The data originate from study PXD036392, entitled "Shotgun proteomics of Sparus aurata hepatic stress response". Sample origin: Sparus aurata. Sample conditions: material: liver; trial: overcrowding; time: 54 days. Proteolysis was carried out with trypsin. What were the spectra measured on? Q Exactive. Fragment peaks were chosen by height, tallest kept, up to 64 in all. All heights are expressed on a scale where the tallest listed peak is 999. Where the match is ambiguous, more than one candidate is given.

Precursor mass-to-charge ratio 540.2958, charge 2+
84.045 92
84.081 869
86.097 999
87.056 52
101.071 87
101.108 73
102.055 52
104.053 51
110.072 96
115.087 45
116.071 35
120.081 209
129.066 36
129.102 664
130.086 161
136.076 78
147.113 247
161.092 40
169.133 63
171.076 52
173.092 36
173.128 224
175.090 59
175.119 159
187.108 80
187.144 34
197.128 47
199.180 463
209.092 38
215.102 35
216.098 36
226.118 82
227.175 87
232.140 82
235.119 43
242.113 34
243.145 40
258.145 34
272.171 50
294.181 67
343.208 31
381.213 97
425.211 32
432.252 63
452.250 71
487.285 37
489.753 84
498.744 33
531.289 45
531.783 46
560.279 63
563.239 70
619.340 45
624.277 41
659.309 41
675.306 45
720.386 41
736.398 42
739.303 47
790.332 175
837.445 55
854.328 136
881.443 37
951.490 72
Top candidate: KNTTQNVFK
Est. probability: 99%
Close rivals: none found
PTMs: none
Calculated monoisotopic mass: 1078.5771 Da
Error: -0.1 ppm
Share of listed intensity explained: 40%
Protein: Synaptic Ras GTPase activating protein 1 (SYNGAP1, A0A671WT30)
Residues: 627-635
Precursor neutral mass: 1078.577 Da
Order not shown by the fragments: T4-V7
What each peak is:
* 84.045 = imm(Q-NH3)
* 84.081 = imm(K-NH3)
* 87.056 = imm(N)
* 101.071 = imm(Q)
* 101.108 = a1
* 120.081 = imm(F)
* 129.102 = y1-H2O
* 130.086 = y1-NH3
* 147.113 = y1
* 226.118 = b2-NH3
* 243.145 = b2
* 294.181 = y2
* 531.289 = parent-H2O++
* 531.783 = parent-NH3++
* 736.398 = y6
* 837.445 = y7
* 951.490 = y8